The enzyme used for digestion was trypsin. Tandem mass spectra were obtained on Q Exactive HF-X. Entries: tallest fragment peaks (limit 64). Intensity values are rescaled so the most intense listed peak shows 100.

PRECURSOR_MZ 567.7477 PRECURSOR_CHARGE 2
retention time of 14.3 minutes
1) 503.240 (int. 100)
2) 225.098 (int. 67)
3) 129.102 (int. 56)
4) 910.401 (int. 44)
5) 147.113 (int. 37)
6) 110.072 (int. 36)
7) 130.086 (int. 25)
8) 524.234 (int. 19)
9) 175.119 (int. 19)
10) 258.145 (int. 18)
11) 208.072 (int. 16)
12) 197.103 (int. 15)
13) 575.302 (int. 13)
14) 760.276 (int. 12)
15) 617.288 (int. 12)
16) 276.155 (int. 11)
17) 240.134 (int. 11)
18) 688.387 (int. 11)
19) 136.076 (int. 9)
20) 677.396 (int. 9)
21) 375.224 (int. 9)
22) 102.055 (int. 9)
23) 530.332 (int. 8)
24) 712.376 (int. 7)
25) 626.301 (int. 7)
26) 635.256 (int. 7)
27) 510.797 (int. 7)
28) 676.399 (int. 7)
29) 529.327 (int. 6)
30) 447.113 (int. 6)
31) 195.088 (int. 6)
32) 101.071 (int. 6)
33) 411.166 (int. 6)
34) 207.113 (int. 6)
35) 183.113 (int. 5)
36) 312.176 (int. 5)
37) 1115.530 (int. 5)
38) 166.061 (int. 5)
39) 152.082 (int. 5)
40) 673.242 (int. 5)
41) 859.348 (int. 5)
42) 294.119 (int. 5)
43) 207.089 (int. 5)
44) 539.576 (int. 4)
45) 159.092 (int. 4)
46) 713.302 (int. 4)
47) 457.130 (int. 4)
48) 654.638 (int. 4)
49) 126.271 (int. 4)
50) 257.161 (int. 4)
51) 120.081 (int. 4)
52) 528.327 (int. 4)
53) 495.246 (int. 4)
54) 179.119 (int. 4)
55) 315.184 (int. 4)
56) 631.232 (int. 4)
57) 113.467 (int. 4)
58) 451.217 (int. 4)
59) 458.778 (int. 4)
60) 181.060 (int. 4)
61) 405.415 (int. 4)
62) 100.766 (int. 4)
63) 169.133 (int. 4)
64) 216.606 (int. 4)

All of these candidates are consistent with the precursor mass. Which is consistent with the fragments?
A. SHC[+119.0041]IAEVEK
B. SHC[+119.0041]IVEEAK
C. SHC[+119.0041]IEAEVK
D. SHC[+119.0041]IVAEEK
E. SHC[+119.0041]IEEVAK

SHC[+119.0041]IAEVEK, listed as A.

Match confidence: 90%
Ion assignments: 225.098 (b2) | 129.102 (y1-H2O) | 910.401 (y7) | 147.113 (y1) | 110.072 (imm. H) | 130.086 (y1-NH3) | 524.234 (y8²⁺) | 258.145 (y2-H2O) | 197.103 (a2) | 575.302 (y5) | 760.276 (b6) | 276.155 (y2) | 688.387 (y6) | 375.224 (y3) | 102.055 (imm. E) | 447.113 (b3) | 859.348 (b7) | 207.089 (b2-H2O) | 631.232 (b5)